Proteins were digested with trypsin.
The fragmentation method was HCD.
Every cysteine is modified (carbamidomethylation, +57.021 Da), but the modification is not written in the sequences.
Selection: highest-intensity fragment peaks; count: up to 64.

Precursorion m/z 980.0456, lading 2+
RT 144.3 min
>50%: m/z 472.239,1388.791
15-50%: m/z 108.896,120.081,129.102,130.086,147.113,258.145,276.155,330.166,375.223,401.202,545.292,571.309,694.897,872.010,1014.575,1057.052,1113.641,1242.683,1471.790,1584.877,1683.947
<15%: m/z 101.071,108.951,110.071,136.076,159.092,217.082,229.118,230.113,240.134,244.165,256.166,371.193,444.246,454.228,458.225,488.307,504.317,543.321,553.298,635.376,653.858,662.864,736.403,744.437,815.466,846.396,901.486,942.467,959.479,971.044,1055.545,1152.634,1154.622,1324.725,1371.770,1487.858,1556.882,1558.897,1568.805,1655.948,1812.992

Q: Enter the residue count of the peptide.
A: Its length is 19 residues.

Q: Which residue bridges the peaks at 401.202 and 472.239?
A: The residue matching the gap of 71.037 is alanine (A), residue mass 71.037.

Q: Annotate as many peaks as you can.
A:
ion	m/z
imm. F	120.081
y1-H2O	129.102
y1-NH3	130.086
y1	147.113
b2	217.082
internal DL	229.118
internal LAA	256.166
y2-H2O	258.145
y2	276.155
b3	330.166
internal DLAA	371.193
y3	375.223
b4	401.202
a5	444.246
b5-H2O	454.228
b5	472.239
y4	488.307
b6-H2O	553.298
b6	571.309
y5	635.376
b14-H2O²⁺	653.858
b14²⁺	662.864
y13²⁺	694.897
b15²⁺	736.403
y14²⁺	744.437
y16²⁺	815.466
y17²⁺	872.010
prec-H2O²⁺	971.044
b12	1152.634
b14	1324.725
y13-NH3	1371.770
y13	1388.791
b15	1471.790
y14	1487.858
a16	1556.882
y15	1558.897
b16	1584.877
a17	1655.948
b17	1683.947
b18	1812.992

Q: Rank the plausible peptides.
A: TDLAAVPASRGITAFIVEK
Confidence: 0.99

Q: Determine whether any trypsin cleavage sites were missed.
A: Yes: after R10 (1 in all).